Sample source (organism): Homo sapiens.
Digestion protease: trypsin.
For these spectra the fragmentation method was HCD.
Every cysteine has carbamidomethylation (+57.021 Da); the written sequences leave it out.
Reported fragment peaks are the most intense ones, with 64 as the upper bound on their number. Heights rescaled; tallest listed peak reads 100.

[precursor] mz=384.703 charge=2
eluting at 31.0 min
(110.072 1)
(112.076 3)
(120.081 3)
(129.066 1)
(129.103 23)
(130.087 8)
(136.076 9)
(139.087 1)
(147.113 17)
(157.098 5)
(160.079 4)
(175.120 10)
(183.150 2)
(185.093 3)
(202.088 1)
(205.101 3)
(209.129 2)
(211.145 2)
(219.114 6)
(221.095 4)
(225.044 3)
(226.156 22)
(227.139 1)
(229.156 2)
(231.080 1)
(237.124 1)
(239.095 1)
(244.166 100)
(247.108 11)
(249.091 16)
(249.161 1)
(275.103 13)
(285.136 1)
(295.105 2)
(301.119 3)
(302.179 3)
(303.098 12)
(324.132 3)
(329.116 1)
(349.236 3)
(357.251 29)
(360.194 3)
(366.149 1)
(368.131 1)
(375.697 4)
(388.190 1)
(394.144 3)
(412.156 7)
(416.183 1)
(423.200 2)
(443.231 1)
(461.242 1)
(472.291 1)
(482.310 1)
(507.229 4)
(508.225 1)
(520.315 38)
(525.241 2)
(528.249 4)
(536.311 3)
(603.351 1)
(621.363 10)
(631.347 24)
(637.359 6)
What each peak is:
129.103	y1-H2O
130.087	y1-NH3
136.076	imm Y
147.113	y1
183.150	int LP-CO
185.093	b2-CH4SO
211.145	int LP
221.095	a2
226.156	y2-H2O
227.139	y2-NH3
231.080	b2-H2O
244.166	y2
249.091	b2
302.179	y5-H2O++
357.251	y3
375.697	prec-H2O++
394.144	b3-H2O
412.156	b3
461.242	b4-CH4SO
507.229	b4-H2O
520.315	y4
525.241	b4
603.351	y5-H2O
621.363	y5
Peptide call: M[+15.9949]TYLPK
Certainty: high, 99%
Elemental formula: C35H57N7O10S
Intensity explained: 67%
Bonds covered: 5 of 5
Source protein: E3 ubiquitin-protein ligase NEDD4 (NEDD4, P46934)
Location: 567-572